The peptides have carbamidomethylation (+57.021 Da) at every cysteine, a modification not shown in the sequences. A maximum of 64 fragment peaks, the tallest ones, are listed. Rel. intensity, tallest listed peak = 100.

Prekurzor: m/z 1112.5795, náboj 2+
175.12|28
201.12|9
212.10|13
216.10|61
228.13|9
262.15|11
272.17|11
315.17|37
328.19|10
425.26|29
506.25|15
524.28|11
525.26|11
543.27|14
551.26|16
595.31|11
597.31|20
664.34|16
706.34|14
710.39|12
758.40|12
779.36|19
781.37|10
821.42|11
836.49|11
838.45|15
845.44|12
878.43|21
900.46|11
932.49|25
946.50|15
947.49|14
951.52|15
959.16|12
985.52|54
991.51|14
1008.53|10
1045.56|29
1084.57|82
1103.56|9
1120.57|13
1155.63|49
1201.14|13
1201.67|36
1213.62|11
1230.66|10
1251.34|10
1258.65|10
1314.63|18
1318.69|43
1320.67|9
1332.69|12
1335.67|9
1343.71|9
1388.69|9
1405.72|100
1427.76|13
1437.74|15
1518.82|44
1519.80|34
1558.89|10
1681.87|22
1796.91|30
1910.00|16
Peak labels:
175.12 y1
425.26 y3
597.31 y5
710.39 y6
838.45 y7
985.52 y8
1155.63 y10
1318.69 y11
1405.72 y12
1518.82 y13
1681.87 y14
1796.91 y15
1910.00 y16
216.10 b2
315.17 b3
543.27 b5
706.34 b6
821.42 y7-NH3
1388.69 y12-NH3
946.50 y16-H2O++
525.26 b5-H2O
1103.56 precursor-H2O++
201.12 LS internal
228.13 QV internal
328.19 VLD internal
Proposed peptide: SQVLDYLSYAVFQLGDLHR
ID confidence: very high, 99%
Alternative assignments: none found
Mods: none
Elemental formula: C102H154N26O30
Error: +5.4 ppm
Intensity explained: 52%
Bond coverage: 14 of 18
Protein: Prolyl 4-hydroxylase subunit alpha-2 (P4HA2, O15460)
Taxon: Homo sapiens
Residues whose order the peaks leave open: S1-Q2, A10-V11, G15-D16, L17-H18

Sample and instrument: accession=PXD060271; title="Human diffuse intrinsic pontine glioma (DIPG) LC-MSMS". Taxon: Homo sapiens. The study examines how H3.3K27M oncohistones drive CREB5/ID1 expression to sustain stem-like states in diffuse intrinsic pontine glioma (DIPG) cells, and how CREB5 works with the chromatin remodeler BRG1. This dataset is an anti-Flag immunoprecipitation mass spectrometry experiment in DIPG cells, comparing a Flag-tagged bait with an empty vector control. The sample: material: cells; extract: anti-Flag immunoprecipitation. enzyme=trypsin. Spectra were acquired by HCD fragmentation; the instrument was Q Exactive HF.